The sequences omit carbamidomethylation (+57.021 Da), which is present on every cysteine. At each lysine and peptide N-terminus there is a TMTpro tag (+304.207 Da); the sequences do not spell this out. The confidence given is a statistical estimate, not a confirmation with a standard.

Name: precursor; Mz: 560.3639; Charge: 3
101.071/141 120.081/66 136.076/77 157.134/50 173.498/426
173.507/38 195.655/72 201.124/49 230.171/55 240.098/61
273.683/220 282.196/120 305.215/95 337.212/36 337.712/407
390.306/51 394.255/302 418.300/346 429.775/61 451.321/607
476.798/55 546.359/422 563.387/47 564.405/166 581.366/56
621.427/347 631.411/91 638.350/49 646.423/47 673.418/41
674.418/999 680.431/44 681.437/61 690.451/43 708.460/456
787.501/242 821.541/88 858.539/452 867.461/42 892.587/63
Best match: IQQLAISGLK (very strong, 99%)
Chemical formula: C64[13C]14H137N15[15N]4O20 | Calculated monoisotopic mass: 1678.0638 Da | Explained intensity: 65% | Cleavages seen: 9 of 9 | Order taken from the database: none
Fragment matches:
ion	m/z
b3	674.42
y1	451.32
y4	708.46
b5	858.54
b2	546.36
y3	621.43
b1	418.30
b4	787.50
y2	564.41
imm Q	101.07
tag ion	305.22
y5	821.54
y6	892.59
a1	390.31
int IS	201.12
a3	646.42
y4-H2O	690.45

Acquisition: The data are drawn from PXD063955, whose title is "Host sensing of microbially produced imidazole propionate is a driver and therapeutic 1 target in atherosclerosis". Taxonomy: Mus musculus. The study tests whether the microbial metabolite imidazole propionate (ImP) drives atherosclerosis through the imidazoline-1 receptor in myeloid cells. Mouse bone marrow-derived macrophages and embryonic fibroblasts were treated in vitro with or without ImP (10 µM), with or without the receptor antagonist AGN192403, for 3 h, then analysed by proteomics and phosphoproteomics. Proteins were proteolysed with trypsin. How were the spectra acquired? On Orbitrap Fusion, using HCD.